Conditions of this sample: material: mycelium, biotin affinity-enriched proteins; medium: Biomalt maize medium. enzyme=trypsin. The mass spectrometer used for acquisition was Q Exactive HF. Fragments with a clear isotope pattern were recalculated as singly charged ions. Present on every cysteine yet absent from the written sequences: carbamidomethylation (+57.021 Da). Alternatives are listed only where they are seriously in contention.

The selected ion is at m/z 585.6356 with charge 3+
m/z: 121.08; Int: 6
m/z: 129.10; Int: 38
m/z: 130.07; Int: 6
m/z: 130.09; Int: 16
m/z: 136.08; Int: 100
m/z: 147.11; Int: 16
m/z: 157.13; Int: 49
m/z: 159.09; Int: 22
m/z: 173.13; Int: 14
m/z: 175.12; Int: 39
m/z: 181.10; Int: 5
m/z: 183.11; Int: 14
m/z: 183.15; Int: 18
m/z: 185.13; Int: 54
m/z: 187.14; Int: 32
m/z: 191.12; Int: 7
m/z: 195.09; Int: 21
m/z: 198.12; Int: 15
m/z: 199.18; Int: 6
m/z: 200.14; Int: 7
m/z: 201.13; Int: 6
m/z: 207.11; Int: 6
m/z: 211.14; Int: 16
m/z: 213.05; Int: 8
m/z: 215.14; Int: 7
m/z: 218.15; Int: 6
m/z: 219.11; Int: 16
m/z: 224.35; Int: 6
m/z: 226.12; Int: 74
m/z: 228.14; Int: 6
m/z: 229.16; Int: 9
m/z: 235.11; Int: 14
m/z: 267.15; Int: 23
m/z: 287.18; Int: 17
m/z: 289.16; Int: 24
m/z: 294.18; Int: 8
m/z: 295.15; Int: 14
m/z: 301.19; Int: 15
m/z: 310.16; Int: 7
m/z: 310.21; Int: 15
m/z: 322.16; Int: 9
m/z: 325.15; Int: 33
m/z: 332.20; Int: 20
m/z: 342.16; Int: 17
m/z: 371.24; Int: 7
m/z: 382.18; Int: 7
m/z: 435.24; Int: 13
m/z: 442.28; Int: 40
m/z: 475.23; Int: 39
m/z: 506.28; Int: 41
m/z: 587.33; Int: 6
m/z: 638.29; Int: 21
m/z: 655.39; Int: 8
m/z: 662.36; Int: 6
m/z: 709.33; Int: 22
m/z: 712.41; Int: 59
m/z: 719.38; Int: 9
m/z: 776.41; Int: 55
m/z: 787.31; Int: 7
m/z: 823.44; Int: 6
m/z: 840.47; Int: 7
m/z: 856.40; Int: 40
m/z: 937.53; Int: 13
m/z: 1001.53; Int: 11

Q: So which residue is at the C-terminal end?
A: Arginine, written R.

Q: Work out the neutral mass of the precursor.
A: 1753.885 Da, calculated as (m/z − 1.00728) × 3.

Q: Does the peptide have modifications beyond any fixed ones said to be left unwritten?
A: The answer is yes: oxidation on M16.

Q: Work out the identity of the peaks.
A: 175.12 is y1 +R | 322.16 is y2 +M[Oxidation] | 435.24 is y3 +L | 506.28 is y4 +A | 662.36 is y6 +GV | 719.38 is y7 +G | 776.41 is y8 +G | 1001.53 is y10 +PQ | 185.13 is b2 +IA | 332.20 is b3 +F | 371.24 is y3-CH4SO | 442.28 is y4-CH4SO | 655.39 is y7-CH4SO | 712.41 is y8-CH4SO | 840.47 is y9-CH4SO | 937.53 is y10-CH4SO | 157.13 is a2 | 228.14 is int(GVA) | 382.18 is int(FFS)

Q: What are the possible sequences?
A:
1. IAFFSSTPQGGGVALM[Oxidation]R: 0.99

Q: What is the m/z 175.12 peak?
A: The signal at m/z 175.12 corresponds to y1, namely the last residue (R), charge 1+.